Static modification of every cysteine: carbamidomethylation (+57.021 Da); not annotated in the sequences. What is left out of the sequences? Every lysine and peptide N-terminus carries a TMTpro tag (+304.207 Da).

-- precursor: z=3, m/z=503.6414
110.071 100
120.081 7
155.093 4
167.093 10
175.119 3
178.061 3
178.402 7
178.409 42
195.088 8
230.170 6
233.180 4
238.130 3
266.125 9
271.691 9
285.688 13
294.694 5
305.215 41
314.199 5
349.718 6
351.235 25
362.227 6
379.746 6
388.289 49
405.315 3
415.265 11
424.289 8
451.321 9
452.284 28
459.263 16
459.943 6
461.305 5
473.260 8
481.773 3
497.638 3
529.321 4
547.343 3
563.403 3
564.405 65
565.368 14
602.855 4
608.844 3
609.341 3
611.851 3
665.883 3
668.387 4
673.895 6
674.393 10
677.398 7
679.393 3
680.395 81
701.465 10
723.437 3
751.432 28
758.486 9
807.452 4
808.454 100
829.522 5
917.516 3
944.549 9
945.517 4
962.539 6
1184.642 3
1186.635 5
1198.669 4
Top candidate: FVEIGAHK, low, 50% / FIQDHLK, very low, 15%
Neutral mass: 1507.902 Da
Identified fragments for the leading candidate: {"110.071": "imm. H", "120.081": "imm. F", "266.125": "int GAH", "294.694": "y(2)^2+", "305.215": "intact tag", "415.265": "y(5)^2+", "424.289": "a(1)", "451.321": "y(1)", "452.284": "b(1)", "497.638": "precursor-H2O^3+", "529.321": "y(7)^2+", "680.395": "b(3)", "829.522": "y(5)"}

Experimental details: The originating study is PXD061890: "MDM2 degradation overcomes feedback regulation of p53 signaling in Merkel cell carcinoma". Sample species: Homo sapiens. Enzyme: trypsin. Mass spectrometer Orbitrap Fusion Lumos, fragmentation HCD.